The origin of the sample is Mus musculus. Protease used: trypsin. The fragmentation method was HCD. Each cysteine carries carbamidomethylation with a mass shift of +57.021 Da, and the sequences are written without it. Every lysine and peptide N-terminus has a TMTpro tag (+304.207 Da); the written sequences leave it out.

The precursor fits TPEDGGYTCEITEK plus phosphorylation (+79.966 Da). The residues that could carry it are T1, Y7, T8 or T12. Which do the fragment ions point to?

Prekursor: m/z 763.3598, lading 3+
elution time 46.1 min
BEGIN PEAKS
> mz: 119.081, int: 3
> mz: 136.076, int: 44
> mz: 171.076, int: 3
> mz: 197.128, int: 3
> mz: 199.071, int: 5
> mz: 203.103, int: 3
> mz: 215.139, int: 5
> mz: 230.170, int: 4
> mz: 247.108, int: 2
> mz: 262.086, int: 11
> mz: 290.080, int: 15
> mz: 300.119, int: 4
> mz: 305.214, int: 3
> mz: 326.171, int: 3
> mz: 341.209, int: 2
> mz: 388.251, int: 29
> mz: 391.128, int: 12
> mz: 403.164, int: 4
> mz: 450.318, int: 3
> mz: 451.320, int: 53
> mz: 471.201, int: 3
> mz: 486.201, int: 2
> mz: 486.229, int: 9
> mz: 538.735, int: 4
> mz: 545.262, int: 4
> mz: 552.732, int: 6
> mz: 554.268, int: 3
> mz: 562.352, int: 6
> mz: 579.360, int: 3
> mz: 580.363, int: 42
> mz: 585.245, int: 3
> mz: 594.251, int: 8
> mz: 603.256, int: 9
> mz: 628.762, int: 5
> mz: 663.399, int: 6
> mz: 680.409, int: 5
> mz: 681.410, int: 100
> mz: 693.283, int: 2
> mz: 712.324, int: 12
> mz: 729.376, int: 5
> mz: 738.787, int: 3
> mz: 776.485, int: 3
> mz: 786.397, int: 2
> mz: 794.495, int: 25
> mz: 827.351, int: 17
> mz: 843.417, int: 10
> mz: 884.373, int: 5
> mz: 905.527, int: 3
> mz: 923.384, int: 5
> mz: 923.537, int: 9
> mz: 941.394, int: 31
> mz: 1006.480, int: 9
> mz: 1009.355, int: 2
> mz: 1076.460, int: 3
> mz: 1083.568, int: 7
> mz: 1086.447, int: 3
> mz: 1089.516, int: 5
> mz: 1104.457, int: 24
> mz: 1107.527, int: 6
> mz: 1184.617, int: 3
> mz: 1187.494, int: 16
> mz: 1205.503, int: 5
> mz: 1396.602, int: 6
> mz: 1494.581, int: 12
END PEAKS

The ion evidence from b(3) at 712.324, b(4) at 827.351 and b(6) at 941.394 matches a modified T1 and not a modification on Y7. T1 accounts for b(4) at 827.351, b(6) at 941.394 and b(7) at 1104.457, which T8 cannot do. y(3) at 681.410, y(4) at 794.495 and b(6) at 941.394: consistent with T1, not with T12. Modified at T1: T(ph)PEDGGYTCEITEK.

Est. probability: 0.99
Interpreted peaks: 681.410 = y(3); 451.320 = y(1); 136.076 = immonium Y; 580.363 = y(2); 941.394 = b(6); 794.495 = y(4); 1104.457 = b(7); 827.351 = b(4); 1187.494 = b(8)-H2O; 290.080 = int(CE); 1494.581 = b(10); 712.324 = b(3); 391.128 = int(TCE); 262.086 = int(TC); 843.417 = b(6)-H3PO4; 1006.480 = b(7)-H3PO4; 486.229 = b(1); 923.537 = y(5); 1083.568 = y(6); 663.399 = y(3)-H2O; 1396.602 = b(10)-H3PO4; 1107.527 = b(8)-H3PO4; 562.352 = y(2)-H2O; 923.384 = b(6)-H2O; 729.376 = b(4)-H3PO4; 1205.503 = b(8); 215.139 = int(IT); 884.373 = b(5); 403.164 = int(CEI); 905.527 = y(5)-H2O; 305.214 = cleaved tag; 1076.460 = a(7); 776.485 = y(4)-H2O; 1184.617 = y(7); 1086.447 = b(7)-H2O; 197.128 = int(IT-H2O); 786.397 = b(5)-H3PO4; 341.209 = y(3)^2+